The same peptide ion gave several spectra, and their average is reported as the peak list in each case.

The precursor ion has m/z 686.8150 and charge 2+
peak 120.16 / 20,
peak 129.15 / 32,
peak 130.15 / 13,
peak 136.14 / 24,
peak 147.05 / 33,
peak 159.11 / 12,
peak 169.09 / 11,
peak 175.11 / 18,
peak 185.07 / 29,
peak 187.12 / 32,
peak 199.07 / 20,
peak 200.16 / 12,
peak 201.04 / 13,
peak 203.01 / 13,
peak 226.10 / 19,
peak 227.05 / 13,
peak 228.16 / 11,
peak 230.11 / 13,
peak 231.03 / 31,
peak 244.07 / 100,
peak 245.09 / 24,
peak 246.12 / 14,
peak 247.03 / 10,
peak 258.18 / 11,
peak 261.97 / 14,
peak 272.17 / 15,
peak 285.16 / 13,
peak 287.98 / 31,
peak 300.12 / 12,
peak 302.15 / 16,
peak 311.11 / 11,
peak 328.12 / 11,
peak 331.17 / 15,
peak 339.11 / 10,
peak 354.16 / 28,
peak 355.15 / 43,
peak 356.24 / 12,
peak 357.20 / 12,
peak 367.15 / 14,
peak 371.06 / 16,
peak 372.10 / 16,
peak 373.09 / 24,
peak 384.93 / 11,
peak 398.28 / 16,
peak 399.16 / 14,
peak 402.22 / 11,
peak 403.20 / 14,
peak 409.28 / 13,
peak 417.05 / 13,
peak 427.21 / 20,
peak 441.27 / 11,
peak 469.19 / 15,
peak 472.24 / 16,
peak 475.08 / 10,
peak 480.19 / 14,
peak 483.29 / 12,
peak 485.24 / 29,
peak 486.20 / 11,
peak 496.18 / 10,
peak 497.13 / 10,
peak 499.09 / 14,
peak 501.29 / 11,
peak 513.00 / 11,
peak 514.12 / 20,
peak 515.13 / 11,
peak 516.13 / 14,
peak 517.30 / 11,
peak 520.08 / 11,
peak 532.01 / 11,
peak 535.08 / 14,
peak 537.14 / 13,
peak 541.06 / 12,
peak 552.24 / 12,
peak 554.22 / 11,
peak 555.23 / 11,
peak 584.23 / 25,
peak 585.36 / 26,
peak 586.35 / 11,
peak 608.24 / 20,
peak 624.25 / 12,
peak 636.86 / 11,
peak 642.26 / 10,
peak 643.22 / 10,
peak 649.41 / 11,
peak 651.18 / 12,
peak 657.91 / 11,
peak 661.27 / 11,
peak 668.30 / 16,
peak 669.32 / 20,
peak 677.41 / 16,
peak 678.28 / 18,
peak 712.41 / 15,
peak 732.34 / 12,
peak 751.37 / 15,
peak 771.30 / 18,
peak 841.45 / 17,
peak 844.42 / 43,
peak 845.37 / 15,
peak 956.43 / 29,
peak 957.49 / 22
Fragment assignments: 147.05 = y(1)+ +K | 244.07 = y(2)+ +P | 372.10 = y(3)+ +Q | 485.24 = y(4)+ +L | 584.23 = y(5)+ +V | 712.41 = y(6)+ +Q | 841.45 = y(7)+ +E | 956.43 = y(8)+ +D | 231.03 = b(2)+ +DD | 287.98 = b(3)+ +G | 417.05 = b(4)+ +E | 532.01 = b(5)+ +D | 129.15 = y(1)-H2O+ | 226.10 = y(2)-H2O+ | 354.16 = y(3)-H2O+ | 355.15 = y(3)-NH3+ | 514.12 = b(5)-H2O+ | 203.01 = a(2)+ | 356.24 = y(3)-NH3+ 13C | 486.20 = y(4)+ 13C | 957.49 = y(8)+ 13C
Proposed peptides:
* DDGEDEQVLQPK: 0.99
Modified residues: none
Calculated mass: 1371.6154 Da
Matched intensity: 32%

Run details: The sample was taken from Zea mays. The peptide ions were fragmented by HCD. Fragment tolerance: 0.5 m/z.